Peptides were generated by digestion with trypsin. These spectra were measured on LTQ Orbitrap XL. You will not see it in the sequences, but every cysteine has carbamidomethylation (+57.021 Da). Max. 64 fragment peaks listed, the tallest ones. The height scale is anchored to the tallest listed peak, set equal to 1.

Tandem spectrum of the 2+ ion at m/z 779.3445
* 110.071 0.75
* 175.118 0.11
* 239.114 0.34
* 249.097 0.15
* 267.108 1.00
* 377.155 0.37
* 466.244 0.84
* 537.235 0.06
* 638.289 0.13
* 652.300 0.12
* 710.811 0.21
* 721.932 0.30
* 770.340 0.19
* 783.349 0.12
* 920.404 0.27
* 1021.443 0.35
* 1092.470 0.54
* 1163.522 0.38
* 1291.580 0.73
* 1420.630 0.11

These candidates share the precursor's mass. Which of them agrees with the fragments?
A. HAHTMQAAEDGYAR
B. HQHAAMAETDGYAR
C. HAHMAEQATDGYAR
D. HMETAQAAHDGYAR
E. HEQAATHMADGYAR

HEQAATHMADGYAR, labeled E.

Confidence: 99%
Peaks accounted for: 267.108 b2, 466.244 y4, 110.071 Imm-H, 1291.580 y12, 1092.470 b10, 1163.522 y11, 377.155 b3-18, 1021.443 y9, 239.114 a2, 920.404 y8, 710.811 y13(2+), 770.340 prec-18(2+), 249.097 b2-18, 638.289 b6, 783.349 y7, 652.300 y6, 175.118 y1, 1420.630 y13, 537.235 b5